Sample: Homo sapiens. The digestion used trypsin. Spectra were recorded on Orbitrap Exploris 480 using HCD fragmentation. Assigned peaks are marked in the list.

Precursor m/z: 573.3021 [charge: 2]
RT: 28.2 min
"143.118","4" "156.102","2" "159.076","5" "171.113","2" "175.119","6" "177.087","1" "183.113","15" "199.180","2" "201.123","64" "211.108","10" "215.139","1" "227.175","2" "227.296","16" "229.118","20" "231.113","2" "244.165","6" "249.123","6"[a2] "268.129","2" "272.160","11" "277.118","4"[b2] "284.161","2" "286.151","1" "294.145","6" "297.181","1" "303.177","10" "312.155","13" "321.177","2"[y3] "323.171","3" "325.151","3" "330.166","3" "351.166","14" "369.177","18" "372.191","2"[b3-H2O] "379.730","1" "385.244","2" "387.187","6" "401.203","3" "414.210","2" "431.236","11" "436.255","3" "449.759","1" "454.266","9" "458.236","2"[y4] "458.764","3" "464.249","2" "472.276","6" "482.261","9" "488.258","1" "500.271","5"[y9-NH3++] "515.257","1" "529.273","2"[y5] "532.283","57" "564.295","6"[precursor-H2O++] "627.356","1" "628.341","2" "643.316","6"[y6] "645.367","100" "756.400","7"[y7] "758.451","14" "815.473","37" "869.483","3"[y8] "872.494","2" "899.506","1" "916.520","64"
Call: EFLLNAHSSK
Assignment confidence: 75%
Next best: none in contention
Precursor neutral mass: 1144.590 Da